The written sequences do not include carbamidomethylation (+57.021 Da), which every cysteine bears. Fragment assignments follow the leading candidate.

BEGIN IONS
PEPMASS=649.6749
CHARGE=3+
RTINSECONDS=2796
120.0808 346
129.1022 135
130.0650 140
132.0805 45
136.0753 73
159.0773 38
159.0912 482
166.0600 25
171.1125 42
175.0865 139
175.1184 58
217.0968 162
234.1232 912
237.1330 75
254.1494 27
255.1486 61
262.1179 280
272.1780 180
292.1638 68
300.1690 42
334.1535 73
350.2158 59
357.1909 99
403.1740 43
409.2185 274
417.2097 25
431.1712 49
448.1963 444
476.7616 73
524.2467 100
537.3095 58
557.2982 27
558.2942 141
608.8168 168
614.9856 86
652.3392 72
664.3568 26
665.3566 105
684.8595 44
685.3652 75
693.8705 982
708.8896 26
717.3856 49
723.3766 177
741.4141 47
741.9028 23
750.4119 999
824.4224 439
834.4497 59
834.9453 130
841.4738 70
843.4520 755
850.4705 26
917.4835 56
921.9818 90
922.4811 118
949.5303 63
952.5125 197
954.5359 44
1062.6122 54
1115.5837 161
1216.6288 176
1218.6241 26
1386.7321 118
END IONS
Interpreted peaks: 175.1184 = y1+, 409.2185 = y3+, 524.2467 = y4+, 652.3392 = y5+, 723.3766 = y6+, 824.4224 = y7+, 952.5125 = y8+, 476.7616 = y8++, 1115.5837 = y9+, 558.2942 = y9++, 1216.6288 = y10+, 608.8168 = y10++, 665.3566 = y11++, 1386.7321 = y12+, 693.8705 = y12++, 750.4119 = y13++, 843.4520 = y14++, 262.1179 = b2+, 448.1963 = b3+, 684.8595 = y12-H2O++, 741.4141 = y13-H2O++, 741.9028 = y13-NH3++, 834.4497 = y14-H2O++, 834.9453 = y14-NH3++, 431.1712 = b3-NH3+, 234.1232 = a2+, 171.1125 = int. IG, 292.1638 = int. YK, 300.1690 = int. WI, 334.1535 = int. FW, 357.1909 = int. WIG, 120.0808 = F immonium, 136.0753 = Y immonium, 159.0912 = W immonium
What it could be: {"NFWIGLTYKTAKDSFR": "very high"}
Monoisotopic mass: 1946.0050 Da
Mass error: -1.1 ppm
Order not shown by the fragments: N1-F2, S14-F15

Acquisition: Organism: Homo sapiens. The protease here was trypsin. MS/MS fragmentation: HCD.